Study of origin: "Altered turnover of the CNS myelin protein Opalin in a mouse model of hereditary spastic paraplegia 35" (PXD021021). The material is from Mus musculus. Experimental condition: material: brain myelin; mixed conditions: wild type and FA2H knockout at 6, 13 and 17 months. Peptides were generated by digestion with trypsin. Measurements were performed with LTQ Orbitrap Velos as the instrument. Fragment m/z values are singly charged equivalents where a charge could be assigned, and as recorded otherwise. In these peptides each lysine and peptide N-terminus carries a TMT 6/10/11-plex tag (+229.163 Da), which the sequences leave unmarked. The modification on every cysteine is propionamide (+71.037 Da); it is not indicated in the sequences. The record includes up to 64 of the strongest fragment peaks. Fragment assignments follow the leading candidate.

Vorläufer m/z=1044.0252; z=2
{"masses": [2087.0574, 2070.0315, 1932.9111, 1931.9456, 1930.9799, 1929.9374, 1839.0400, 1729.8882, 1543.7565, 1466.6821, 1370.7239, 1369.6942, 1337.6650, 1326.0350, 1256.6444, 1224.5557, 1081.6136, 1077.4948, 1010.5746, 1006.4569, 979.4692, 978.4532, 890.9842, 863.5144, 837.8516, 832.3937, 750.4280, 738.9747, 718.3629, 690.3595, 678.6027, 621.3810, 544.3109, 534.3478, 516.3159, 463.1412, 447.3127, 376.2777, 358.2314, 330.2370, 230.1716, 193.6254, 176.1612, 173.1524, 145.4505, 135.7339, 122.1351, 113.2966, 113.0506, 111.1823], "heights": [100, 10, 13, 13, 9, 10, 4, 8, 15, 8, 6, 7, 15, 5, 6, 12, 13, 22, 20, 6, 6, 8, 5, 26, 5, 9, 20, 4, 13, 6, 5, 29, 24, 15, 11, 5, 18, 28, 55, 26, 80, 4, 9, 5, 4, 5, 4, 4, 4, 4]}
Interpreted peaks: 376.2777 [y1], 447.3127 [y2], 534.3478 [y3], 621.3810 [y4], 750.4280 [y5], 863.5144 [y6], 1010.5746 [y7], 1081.6136 [y8], 1369.6942 [y10], 1543.7565 [y11], 358.2314 [b1], 544.3109 [b2], 718.3629 [b3], 832.3937 [b4], 1006.4569 [b5], 1077.4948 [b6], 1224.5557 [b7], 1466.6821 [b9], 330.2370 [a1], 516.3159 [a2], 690.3595 [a3], 978.4532 [a5], 2087.0574 [p], 230.1716 [cleaved tag]
Call: QWCNCAFLESSAK
Assignment confidence: 99%
Lower-ranked matches: none found
Molecular formula: C86[13C]8H145N21[15N]2O26S2
Intensity explained: 77%
Bond coverage: 12 of 12
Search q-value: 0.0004
Precursor neutral mass: 2086.036 Da